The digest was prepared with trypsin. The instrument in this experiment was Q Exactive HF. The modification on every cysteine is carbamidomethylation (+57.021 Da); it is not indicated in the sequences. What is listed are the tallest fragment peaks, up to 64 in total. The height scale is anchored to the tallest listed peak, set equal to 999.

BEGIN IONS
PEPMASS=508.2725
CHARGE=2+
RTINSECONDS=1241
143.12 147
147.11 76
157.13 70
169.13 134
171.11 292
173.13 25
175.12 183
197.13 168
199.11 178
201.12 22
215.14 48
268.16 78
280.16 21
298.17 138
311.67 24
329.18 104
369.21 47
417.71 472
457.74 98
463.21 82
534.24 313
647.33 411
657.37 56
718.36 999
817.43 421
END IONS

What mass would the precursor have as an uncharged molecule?
It is 1014.530 Da, since (m/z − 1.00728) × 2 gives that value.

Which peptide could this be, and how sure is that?
TPVALAQCR
Reliability: high, 99%
Runners-up: none

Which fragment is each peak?
175.12 y1 +R; 463.21 y3 +QC; 534.24 y4 +A; 647.33 y5 +L; 718.36 y6 +A; 817.43 y7 +V; 457.74 y8++ +P; 199.11 b2 +TP; 298.17 b3 +V; 369.21 b4 +A; 280.16 b3-H2O; 171.11 a2; 169.13 int PV-CO; 197.13 int PV; 268.16 int PVA

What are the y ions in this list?
y1, y3, y4, y5, y6, y7 and y8.